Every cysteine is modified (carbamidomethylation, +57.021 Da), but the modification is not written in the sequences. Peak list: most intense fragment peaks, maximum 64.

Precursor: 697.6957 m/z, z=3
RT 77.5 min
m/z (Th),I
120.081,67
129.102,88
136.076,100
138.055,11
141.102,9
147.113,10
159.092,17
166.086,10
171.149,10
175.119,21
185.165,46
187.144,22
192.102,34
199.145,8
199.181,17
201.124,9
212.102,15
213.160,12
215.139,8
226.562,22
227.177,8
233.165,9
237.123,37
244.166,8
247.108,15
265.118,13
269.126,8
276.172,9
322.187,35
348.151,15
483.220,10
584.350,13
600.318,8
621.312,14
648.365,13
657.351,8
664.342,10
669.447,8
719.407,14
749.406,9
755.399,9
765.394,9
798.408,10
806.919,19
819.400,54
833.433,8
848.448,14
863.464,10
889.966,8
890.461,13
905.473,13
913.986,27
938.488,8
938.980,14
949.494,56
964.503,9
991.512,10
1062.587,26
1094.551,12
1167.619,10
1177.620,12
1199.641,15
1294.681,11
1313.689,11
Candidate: YTTIDALNHITEASTTLAR (prob. 99%)
Elemental formula: C90H147N25O32
Mass error: +0.4 ppm
Intensity explained: 39%
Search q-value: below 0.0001
From protein: Alcohol dehydrogenase, class IV (Ferpe_1767, H9UE77)
Location: 203-221
Observed mass: 2090.065 Da
Order not shown by the fragments: A6-L7, S14-A18
Interpreted peaks:
136.076: Imm-Y
175.119: y1
237.123: a2
247.108: b2-H2O
265.118: b2
348.151: b3-H2O
600.318: y11++
648.365: y6
657.351: y12++
719.407: y7
749.406: y14++
798.408: y15-NH3++
806.919: y15++
848.448: y8
863.464: y16++
905.473: y17-NH3++
913.986: y17++
949.494: y9
964.503: y18++
1062.587: y10
1199.641: y11
1313.689: y12

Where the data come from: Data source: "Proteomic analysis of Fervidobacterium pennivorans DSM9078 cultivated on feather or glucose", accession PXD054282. Species: Fervidobacterium pennivorans DSM 9078. Recorded for this sample: strain: DSM 9078; genome: CP003260. Digestion: trypsin. Instrument | Orbitrap Exploris 480.